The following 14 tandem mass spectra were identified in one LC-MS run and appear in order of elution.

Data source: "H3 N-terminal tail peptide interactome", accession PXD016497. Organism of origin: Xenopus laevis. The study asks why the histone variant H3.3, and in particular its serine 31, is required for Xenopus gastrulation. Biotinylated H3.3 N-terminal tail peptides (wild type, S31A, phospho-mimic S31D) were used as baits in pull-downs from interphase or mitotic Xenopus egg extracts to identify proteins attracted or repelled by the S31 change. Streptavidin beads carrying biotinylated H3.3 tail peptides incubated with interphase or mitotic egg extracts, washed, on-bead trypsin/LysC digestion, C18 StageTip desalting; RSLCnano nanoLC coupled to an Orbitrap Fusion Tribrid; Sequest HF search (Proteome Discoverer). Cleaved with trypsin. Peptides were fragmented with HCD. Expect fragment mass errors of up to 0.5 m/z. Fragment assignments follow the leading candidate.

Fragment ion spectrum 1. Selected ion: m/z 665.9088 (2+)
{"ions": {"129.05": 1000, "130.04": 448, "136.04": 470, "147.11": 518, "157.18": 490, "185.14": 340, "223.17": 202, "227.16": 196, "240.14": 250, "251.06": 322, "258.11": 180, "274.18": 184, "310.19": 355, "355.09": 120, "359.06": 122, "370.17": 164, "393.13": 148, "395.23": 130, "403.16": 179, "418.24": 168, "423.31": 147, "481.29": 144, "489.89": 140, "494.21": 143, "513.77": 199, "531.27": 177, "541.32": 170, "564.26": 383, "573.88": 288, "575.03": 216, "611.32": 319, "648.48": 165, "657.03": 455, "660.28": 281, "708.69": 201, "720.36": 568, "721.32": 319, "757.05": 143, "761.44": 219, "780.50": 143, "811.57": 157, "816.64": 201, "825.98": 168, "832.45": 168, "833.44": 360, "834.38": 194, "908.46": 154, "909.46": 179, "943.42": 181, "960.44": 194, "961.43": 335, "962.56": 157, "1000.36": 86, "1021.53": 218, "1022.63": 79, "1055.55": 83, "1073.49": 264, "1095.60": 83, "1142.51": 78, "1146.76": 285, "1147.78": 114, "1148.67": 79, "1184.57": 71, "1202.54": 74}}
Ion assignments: 129.05 -> y1-H2O | 136.04 -> immonium Y | 147.11 -> y1 | 157.18 -> a2 | 185.14 -> b2 | 310.19 -> y2 | 370.17 -> b4 | 423.31 -> y3 | 481.29 -> b5-NH3 or y8++ | 573.88 -> y10++ | 611.32 -> b6 | 657.03 -> parent-H2O++ | 720.36 -> y6 | 721.32 -> y6 13C | 833.44 -> y7 | 834.38 -> y7 13C | 908.46 -> b9 | 961.43 -> y8 | 962.56 -> y8 13C | 1021.53 -> b10 | 1022.63 -> b10 13C | 1146.76 -> y10 | 1147.78 -> y10 13C | 1184.57 -> b11
Call: AIGQKLPVTLYK
Confidence: 0.99
Runners-up: none close
Monoisotopic mass: 1329.8020 Da
Precursor error: +0.8 ppm

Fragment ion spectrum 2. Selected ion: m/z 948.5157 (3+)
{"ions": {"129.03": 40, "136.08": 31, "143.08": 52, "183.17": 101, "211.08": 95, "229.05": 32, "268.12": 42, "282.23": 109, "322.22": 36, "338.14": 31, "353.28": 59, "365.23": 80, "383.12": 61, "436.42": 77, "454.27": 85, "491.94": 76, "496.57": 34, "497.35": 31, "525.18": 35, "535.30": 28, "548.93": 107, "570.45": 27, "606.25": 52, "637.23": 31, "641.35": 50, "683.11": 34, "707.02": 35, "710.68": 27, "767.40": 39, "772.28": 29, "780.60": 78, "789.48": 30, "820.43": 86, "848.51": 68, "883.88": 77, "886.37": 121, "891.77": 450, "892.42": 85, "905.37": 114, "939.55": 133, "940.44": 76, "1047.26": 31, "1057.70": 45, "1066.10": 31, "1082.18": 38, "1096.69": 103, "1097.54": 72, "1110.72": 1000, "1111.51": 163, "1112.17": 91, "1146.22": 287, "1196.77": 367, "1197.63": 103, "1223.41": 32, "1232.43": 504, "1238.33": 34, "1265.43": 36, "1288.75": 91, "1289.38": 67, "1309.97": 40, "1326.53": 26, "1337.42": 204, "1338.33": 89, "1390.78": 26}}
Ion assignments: 129.03 -> y1-H2O | 143.08 -> a2 | 268.12 -> b3 | 353.28 -> a4 | 535.30 -> b6-H2O | 548.93 -> y10++ | 710.68 -> b14++ | 891.77 -> y25+++ | 905.37 -> b10 or y16++ | 1096.69 -> y10 | 1097.54 -> y10 13C | 1110.72 -> y20++ | 1146.22 -> y21++ | 1196.77 -> y22++ | 1232.43 -> y23++ | 1288.75 -> y24++ | 1337.42 -> y25++
Call: AVPLATAPIAEQRTDNVPAATVRQPEK
Confidence: 0.90
Runners-up: none close
Monoisotopic mass: 2842.5301 Da
Precursor error: -1.7 ppm
Species: Xenopus laevis

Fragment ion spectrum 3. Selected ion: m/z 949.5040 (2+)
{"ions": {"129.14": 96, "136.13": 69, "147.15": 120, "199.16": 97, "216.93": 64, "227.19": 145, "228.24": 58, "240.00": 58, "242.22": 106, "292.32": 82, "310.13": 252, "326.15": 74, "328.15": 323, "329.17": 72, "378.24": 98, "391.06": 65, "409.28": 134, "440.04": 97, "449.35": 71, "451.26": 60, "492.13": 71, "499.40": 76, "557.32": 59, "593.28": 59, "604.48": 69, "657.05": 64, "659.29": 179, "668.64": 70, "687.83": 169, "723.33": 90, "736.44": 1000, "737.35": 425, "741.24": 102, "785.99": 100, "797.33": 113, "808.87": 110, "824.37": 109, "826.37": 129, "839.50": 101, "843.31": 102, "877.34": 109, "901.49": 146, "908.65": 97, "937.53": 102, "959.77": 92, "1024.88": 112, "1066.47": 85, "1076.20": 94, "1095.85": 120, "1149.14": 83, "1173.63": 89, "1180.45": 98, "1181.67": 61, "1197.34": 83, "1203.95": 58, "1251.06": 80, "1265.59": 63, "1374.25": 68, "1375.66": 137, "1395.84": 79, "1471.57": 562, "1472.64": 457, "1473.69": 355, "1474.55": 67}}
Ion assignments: 199.16 -> a2 | 227.19 -> b2 | 310.13 -> b3-H2O | 328.15 -> b3 | 409.28 -> b4-H2O | 659.29 -> y12++ | 687.83 -> y13++ | 723.33 -> y7 | 736.44 -> y14++ | 785.99 -> y15++ | 824.37 -> y8 | 937.53 -> y9 | 1066.47 -> y10 | 1180.45 -> y11 | 1471.57 -> y14 | 1472.64 -> y14 13C
Call: IITVPGHNEITSSLSSSR
Confidence: 0.99
Runners-up: none close
Monoisotopic mass: 1896.9905 Da
Precursor error: +1.5 ppm

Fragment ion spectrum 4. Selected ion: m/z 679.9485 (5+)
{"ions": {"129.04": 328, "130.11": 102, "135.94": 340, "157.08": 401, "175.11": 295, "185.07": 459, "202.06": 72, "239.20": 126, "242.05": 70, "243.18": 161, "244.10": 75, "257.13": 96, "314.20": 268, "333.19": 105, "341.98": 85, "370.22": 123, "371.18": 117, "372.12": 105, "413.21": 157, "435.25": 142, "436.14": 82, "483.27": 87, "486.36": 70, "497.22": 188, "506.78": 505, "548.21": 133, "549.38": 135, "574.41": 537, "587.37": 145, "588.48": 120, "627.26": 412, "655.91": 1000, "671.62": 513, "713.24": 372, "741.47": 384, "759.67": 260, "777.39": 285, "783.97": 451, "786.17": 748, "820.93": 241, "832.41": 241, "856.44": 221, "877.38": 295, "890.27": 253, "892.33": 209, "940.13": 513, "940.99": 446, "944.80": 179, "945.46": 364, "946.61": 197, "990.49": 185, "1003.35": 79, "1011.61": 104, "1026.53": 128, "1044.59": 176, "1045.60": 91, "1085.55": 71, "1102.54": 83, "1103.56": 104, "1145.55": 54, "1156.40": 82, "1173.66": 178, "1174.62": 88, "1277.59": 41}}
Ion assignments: 129.04 -> b2++ | 135.94 -> immonium Y | 157.08 -> y1-H2O | 175.11 -> y1 | 239.20 -> b2-NH3 | 435.25 -> y3 | 548.21 -> y4 | 627.26 -> y15+++ | 777.39 -> b7 | 892.33 -> b8 or b16++ | 940.13 -> y15++ | 1003.35 -> y7 | 1085.55 -> y8-NH3 | 1102.54 -> y8 | 1145.55 -> b10
Call: VRSFGTEDRPTDRPAPPREEVYEYIIFR
Confidence: 0.90
Runners-up: none close
Monoisotopic mass: 3394.7058 Da
Precursor error: +0.1 ppm

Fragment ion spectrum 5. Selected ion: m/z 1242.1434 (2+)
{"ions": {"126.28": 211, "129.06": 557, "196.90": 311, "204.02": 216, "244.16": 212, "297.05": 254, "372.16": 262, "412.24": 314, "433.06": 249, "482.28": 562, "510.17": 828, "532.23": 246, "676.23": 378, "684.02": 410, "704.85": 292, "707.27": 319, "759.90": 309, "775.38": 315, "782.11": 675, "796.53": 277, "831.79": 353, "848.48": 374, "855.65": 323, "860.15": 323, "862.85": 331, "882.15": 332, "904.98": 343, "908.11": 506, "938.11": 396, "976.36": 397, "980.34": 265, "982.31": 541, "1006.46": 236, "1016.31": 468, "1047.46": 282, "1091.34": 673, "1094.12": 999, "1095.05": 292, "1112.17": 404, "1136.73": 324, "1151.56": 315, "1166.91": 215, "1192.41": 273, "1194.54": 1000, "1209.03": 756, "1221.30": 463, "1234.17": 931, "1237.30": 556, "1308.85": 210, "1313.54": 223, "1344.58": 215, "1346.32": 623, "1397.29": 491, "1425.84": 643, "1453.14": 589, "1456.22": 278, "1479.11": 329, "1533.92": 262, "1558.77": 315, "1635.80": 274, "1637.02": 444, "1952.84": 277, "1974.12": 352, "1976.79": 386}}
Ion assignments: 129.06 -> y1-H2O | 204.02 -> y2 | 244.16 -> y3-NH3 | 482.28 -> a5 | 510.17 -> b5 | 532.23 -> y6 | 848.48 -> b8 | 855.65 -> b17++ | 1112.17 -> b22++ | 1533.92 -> b15-H2O | 1635.80 -> y17 | 1974.12 -> y20
Call: TAEAHPKLPGTIYTAASEIEAAGGK
Confidence: 0.90
Runners-up: none close
Monoisotopic mass: 2482.2704 Da
Precursor error: +0.8 ppm
Species: Xenopus laevis

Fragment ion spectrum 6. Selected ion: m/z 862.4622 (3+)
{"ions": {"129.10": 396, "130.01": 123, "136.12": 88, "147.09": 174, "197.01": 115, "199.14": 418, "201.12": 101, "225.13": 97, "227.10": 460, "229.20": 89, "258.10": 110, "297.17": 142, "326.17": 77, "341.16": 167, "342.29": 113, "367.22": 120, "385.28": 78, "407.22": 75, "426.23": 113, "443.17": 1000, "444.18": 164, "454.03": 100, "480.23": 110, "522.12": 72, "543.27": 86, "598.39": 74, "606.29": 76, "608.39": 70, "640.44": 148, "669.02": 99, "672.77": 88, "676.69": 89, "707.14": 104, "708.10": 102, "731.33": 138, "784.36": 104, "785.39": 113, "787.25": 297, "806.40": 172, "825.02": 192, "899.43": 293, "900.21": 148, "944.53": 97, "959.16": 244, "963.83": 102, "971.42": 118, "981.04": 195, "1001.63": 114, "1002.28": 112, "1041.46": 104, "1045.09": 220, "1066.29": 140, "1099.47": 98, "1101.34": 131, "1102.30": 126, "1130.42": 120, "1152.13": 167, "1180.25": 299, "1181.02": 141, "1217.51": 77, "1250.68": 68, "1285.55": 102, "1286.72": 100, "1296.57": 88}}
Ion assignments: 129.10 -> y1-H2O | 147.09 -> y1 | 199.14 -> a2 | 227.10 -> b2 | 258.10 -> y2-NH3 | 326.17 -> b3 | 426.23 -> y4-NH3 | 443.17 -> y4 | 444.18 -> y4 13C | 522.12 -> b9++ | 784.36 -> y7 | 787.25 -> y21+++ or b14++ | 825.02 -> y22+++ | 899.43 -> y8 | 959.16 -> b17++ | 1066.29 -> y19++ | 1099.47 -> y10 | 1130.42 -> y20++ | 1180.25 -> y21++ | 1285.55 -> y12 | 1286.72 -> y12 13C
Call: LLVEMEKSLEKGESIDDLIPAQK
Confidence: 0.99
Runners-up: none close
Monoisotopic mass: 2584.3670 Da
Precursor error: -0.9 ppm

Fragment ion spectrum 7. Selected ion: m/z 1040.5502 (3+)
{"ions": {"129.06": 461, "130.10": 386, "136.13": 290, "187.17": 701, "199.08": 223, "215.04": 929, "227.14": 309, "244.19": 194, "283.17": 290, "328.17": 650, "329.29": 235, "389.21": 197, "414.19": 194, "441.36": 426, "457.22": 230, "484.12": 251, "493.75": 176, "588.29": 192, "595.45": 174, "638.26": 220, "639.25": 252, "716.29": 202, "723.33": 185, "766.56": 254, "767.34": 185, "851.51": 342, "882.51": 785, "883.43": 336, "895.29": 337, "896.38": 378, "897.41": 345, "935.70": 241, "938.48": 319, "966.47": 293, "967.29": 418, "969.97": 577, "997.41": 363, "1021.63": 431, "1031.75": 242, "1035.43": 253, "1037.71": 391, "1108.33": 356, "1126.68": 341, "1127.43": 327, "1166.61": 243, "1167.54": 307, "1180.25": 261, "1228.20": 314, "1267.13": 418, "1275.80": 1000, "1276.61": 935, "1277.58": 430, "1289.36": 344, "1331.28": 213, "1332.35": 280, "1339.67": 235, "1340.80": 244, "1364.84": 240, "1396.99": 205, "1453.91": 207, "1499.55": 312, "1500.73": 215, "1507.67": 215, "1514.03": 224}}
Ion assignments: 129.06 -> y1-H2O | 136.13 -> immonium Y | 187.17 -> a2 | 215.04 -> b2 | 328.17 -> b3 | 441.36 -> b4 | 882.51 -> y7 | 883.43 -> y7 13C | 997.41 -> y8 | 1126.68 -> y9 | 1275.80 -> y23++ | 1331.28 -> y24-H2O++ | 1339.67 -> y11 | 1396.99 -> y25++ | 1499.55 -> y13 | 1500.73 -> y13 13C | 1507.67 -> b14
Call: TIILEPGKEILQGDIGCNVEDPYKTFVK
Confidence: 0.90
Runners-up: none close
Monoisotopic mass: 3118.6260 Da
Precursor error: +0.9 ppm

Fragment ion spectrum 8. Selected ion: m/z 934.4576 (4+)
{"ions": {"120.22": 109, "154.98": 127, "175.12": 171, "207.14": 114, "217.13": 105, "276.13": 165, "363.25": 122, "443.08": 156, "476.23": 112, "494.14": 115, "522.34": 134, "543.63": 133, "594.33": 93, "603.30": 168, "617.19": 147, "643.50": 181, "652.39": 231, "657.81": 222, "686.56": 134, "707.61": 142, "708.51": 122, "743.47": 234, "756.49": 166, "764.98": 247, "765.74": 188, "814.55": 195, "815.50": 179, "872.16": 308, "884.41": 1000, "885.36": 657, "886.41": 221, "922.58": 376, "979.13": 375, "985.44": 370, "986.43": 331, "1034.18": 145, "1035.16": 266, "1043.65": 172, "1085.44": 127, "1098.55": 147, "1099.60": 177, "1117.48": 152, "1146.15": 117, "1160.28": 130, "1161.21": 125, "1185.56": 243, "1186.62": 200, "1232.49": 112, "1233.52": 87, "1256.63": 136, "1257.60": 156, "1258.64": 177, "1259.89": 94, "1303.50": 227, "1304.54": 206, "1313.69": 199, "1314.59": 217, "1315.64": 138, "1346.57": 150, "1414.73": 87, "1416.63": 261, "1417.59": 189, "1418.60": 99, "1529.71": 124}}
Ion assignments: 154.98 -> b2 | 175.12 -> y1 | 476.23 -> a5 | 522.34 -> y4 | 617.19 -> b11++ | 652.39 -> b12++ | 764.98 -> y14++ | 814.55 -> y15++ | 872.16 -> y16++ | 884.41 -> y7 | 885.36 -> y7 13C | 922.58 -> y17++ | 979.13 -> y18++ | 985.44 -> y8 | 1085.44 -> b10 | 1098.55 -> y9 | 1160.28 -> y21++ | 1185.56 -> y10 | 1186.62 -> y10 13C | 1232.49 -> b11 | 1233.52 -> b11 13C | 1256.63 -> y11 | 1303.50 -> b12 | 1304.54 -> b12 13C | 1313.69 -> y12 | 1414.73 -> y13 | 1416.63 -> b13 | 1417.59 -> b13 13C
Call: GPFTTDSHQNFALSFQLTDVNTGASLTPHQTFVR
Confidence: 0.99
Runners-up: none close
Monoisotopic mass: 3733.8125 Da
Precursor error: -3.0 ppm

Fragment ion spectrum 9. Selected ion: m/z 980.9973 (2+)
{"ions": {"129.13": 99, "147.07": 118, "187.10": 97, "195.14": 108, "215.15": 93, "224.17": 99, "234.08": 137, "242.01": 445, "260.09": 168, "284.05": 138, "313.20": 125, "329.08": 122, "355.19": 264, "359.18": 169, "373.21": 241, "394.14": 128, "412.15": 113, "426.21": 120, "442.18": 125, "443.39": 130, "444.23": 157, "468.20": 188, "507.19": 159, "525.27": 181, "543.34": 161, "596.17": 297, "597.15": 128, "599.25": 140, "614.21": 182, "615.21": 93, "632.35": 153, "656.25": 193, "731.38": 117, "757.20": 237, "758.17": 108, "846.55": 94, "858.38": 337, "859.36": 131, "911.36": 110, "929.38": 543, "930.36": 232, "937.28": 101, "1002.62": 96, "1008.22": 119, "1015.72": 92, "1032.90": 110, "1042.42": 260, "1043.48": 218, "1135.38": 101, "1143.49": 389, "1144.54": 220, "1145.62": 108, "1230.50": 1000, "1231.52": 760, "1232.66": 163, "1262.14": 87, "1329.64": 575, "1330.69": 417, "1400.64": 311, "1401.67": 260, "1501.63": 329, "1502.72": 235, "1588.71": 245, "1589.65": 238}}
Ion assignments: 129.13 -> y1-H2O | 147.07 -> y1 | 234.08 -> y2 | 242.01 -> b3-H2O | 260.09 -> b3 | 355.19 -> b4-H2O | 373.21 -> b4 | 442.18 -> b5-H2O | 468.20 -> y4 | 599.25 -> y5 | 614.21 -> b7-H2O | 615.21 -> b7-H2O 13C | 632.35 -> b7 | 656.25 -> y6 | 731.38 -> b8 | 757.20 -> y7 | 758.17 -> y7 13C | 858.38 -> y8 | 859.36 -> y8 13C | 911.36 -> y9-H2O | 929.38 -> y9 | 930.36 -> y9 13C | 1042.42 -> y10 | 1043.48 -> y10 13C | 1143.49 -> y11 | 1144.54 -> y11 13C | 1230.50 -> y12 | 1231.52 -> y12 13C | 1329.64 -> y13 | 1330.69 -> y13 13C | 1400.64 -> y14 | 1401.67 -> y14 13C | 1501.63 -> y15 | 1502.72 -> y15 13C | 1588.71 -> y16 | 1589.65 -> y16 13C
Call: ASTLSTAVSTLATTGMSFSK
Confidence: 0.99
Runners-up: none close
Monoisotopic mass: 1959.9823 Da
Precursor error: -1.2 ppm

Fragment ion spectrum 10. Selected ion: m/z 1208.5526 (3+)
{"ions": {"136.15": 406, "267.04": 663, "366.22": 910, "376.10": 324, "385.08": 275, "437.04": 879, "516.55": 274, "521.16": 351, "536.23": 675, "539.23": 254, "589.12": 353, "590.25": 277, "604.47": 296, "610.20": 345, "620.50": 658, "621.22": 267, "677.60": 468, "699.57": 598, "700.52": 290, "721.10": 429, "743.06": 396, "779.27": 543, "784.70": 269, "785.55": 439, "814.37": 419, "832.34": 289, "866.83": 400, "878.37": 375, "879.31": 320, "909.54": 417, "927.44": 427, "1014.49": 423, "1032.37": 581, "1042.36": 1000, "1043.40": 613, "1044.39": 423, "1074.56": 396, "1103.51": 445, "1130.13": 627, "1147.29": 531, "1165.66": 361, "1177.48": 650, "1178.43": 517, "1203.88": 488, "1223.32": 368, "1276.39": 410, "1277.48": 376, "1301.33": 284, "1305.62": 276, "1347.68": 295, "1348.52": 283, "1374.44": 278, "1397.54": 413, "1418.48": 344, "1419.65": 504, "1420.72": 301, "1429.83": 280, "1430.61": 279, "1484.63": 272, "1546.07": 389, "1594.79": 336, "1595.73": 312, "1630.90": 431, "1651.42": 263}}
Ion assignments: 136.15 -> immonium Y | 539.23 -> y4 | 610.20 -> y5 | 621.22 -> b11++ | 814.37 -> b7 | 927.44 -> b8 | 1014.49 -> y8 | 1042.36 -> b9 | 1043.40 -> b9 13C | 1103.51 -> b19++ | 1177.48 -> y9 | 1178.43 -> y9 13C | 1305.62 -> b23++ | 1347.68 -> y11 | 1348.52 -> y11 13C
Call: HYGQAQELDPTNMTYITNQAAVYFEQADYNK
Confidence: 0.90
Runners-up: none close
Monoisotopic mass: 3622.6311 Da
Precursor error: +1.3 ppm

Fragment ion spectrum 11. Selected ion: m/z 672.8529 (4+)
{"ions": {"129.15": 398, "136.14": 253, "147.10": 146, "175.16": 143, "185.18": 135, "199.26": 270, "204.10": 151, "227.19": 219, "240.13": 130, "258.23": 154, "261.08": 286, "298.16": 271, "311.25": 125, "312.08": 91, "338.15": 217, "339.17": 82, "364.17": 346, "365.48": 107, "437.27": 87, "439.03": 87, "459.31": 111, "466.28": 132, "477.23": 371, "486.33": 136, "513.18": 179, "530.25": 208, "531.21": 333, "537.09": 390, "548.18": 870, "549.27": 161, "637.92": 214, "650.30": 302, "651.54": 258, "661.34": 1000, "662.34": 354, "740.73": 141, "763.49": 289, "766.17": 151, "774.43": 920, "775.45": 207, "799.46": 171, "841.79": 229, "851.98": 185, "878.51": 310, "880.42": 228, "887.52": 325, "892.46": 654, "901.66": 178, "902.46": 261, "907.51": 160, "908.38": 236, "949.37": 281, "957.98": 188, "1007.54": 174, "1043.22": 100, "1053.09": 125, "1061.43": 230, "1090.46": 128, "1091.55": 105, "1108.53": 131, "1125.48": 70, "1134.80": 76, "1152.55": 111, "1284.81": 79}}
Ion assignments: 129.15 -> y1-H2O | 136.14 -> immonium Y | 147.10 -> y1 | 204.10 -> y2 | 261.08 -> y3 | 338.15 -> b3 | 364.17 -> y4 | 459.31 -> y5-H2O | 466.28 -> b4 | 477.23 -> y5 | 530.25 -> y6-H2O | 531.21 -> y6-NH3 | 548.18 -> y6 | 549.27 -> y6 13C | 650.30 -> b6 | 661.34 -> y7 | 662.34 -> y7 13C | 763.49 -> b7 | 774.43 -> y8 | 775.45 -> y8 13C | 841.79 -> y16++ or b15-H2O++ | 878.51 -> b8 | 887.52 -> y9 | 892.46 -> b16-H2O++ | 901.66 -> b16++ | 957.98 -> b17++ | 1007.54 -> b9 | 1090.46 -> b10-H2O | 1108.53 -> b10
Call: SLHQAILDETKGDYETILIALCGGK
Confidence: 0.99
Runners-up: none close
Monoisotopic mass: 2687.3840 Da
Precursor error: -0.6 ppm

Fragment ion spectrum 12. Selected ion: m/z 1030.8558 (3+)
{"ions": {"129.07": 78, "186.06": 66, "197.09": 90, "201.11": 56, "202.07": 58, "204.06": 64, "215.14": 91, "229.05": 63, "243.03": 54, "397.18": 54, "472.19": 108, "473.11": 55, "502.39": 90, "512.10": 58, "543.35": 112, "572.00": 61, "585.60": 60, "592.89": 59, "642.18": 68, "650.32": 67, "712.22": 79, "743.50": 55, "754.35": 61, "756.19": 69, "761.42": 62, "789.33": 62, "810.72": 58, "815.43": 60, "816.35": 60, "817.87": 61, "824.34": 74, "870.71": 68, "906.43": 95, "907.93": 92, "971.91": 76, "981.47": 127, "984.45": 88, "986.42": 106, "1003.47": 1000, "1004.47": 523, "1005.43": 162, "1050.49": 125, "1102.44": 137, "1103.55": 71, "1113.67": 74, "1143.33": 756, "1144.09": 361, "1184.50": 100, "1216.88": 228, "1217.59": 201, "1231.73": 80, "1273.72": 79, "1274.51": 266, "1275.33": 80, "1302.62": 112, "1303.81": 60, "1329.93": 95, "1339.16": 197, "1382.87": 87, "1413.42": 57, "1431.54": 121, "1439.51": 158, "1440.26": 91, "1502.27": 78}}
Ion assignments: 186.06 -> a2 | 197.09 -> b2-NH3 | 397.18 -> b4-H2O | 502.39 -> y9++ | 642.18 -> b6-NH3 | 789.33 -> b7-NH3 | 906.43 -> y8 | 907.93 -> y16++ | 981.47 -> y17++ | 1003.47 -> y9 | 1004.47 -> y9 13C | 1102.44 -> y10 | 1103.55 -> y10 13C | 1143.33 -> y20++ | 1216.88 -> y21++ | 1231.73 -> y11 | 1274.51 -> y22++ | 1302.62 -> y12 | 1303.81 -> y12 13C | 1329.93 -> y23-H2O++ or y23-NH3++ | 1339.16 -> y23++ | 1439.51 -> y25++
Call: VNNSEDFPNLFRQVQAEVPGSPIFVMR
Confidence: 0.90
Runners-up: none close
Monoisotopic mass: 3089.5393 Da
Precursor error: +2.0 ppm

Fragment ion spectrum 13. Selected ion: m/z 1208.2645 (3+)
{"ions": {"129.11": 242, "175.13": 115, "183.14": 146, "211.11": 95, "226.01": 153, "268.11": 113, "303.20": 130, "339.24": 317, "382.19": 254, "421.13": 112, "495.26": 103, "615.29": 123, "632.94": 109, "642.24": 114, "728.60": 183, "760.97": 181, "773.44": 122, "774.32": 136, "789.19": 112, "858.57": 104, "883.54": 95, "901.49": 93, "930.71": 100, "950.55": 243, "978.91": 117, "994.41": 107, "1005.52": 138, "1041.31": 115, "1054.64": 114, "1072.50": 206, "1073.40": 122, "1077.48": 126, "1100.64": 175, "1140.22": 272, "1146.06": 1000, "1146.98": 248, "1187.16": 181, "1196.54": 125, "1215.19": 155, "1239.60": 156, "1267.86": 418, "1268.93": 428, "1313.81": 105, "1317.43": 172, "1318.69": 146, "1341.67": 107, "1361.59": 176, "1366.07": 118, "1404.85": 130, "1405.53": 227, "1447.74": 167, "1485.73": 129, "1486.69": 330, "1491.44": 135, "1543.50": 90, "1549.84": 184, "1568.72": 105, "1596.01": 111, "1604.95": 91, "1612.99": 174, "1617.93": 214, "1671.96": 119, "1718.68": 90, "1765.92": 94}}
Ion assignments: 175.13 -> y1 | 268.11 -> b3-H2O | 303.20 -> y2 | 615.29 -> y5 | 642.24 -> b6 | 728.60 -> y6 | 978.91 -> y17++ | 1041.31 -> b21++ | 1054.64 -> y9-H2O | 1072.50 -> y9 or b11-NH3 | 1146.06 -> b23-H2O++ or y32+++ | 1239.60 -> y22++ | 1267.86 -> y23++ | 1317.43 -> y24++ | 1447.74 -> y27++ | 1491.44 -> y28++ | 1612.99 -> y30++ | 1671.96 -> y14
Call: STPIQDSSSSVGSGEFTGVKELDEISQEIAQLQR
Confidence: 0.90
Runners-up: none close
Monoisotopic mass: 3621.7646 Da
Precursor error: +2.0 ppm
Species: Xenopus laevis

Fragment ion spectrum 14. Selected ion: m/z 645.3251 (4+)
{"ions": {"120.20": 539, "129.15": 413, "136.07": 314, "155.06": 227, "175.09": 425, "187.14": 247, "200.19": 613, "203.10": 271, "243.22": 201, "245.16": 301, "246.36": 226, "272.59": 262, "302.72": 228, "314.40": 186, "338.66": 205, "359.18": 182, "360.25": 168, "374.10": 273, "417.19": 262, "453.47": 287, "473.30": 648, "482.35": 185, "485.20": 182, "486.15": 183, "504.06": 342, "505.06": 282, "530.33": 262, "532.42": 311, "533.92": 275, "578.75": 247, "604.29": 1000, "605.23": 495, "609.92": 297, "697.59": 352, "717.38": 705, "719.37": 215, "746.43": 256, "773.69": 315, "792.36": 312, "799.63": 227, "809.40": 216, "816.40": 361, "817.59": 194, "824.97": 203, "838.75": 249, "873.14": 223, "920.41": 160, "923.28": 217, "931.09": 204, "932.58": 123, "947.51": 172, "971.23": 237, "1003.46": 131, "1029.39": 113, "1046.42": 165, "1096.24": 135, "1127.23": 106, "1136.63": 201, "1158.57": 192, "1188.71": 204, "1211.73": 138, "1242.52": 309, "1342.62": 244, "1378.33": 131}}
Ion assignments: 120.20 -> immonium F | 129.15 -> y1-H2O | 136.07 -> immonium Y | 175.09 -> a2 | 203.10 -> b2 | 302.72 -> y5++ | 359.18 -> y6++ | 374.10 -> y3 | 473.30 -> y4 | 604.29 -> y5 | 605.23 -> y5 13C | 717.38 -> y6 | 816.40 -> b7 or y7 | 1188.71 -> y20++
Call: TTEQDLKDYFSTFGEVIMVQVK
Confidence: 0.90
Runners-up: none close
Monoisotopic mass: 2577.2673 Da
Precursor error: +1.6 ppm